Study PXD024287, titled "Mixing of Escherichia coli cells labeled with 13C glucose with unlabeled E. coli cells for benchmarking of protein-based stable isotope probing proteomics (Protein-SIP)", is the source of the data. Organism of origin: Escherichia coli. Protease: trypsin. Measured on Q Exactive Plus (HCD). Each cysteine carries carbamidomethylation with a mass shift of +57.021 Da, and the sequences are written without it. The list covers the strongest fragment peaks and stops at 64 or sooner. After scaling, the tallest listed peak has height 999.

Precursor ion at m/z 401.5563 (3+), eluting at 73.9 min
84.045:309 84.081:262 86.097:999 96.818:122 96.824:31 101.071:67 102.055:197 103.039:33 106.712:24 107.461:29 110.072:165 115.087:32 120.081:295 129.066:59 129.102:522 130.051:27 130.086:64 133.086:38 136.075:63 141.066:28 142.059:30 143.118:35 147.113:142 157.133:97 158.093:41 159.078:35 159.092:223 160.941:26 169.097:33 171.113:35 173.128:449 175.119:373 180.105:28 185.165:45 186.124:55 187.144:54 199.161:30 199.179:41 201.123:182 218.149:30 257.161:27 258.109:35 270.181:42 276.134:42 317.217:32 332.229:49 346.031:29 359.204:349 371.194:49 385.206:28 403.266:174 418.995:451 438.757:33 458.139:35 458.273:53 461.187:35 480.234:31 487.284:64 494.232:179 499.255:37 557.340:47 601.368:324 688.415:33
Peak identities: y1 at 175.119; y3 at 359.204; y3(2+) at 180.105; y4 at 458.273; y5 at 557.340; b2 at 129.066; b3 at 258.109; b4 at 371.194; y1-NH3 at 158.093; a2 at 101.071; immonium E-H2O at 84.045; immonium L/I at 86.097; immonium E at 102.055; immonium F at 120.081
Sequences that fit: {"AGEIFQVVPSR": "confident, 99%"}
Mods: none; Chemical formula: C54H87N15O16; Calculated mass: 1201.6455 Da; Precursor error: +1.3 ppm; Matched intensity: 39%; Source protein: Anthranilate synthase component 1 (trpE, P00895); Precursor neutral mass: 1201.647 Da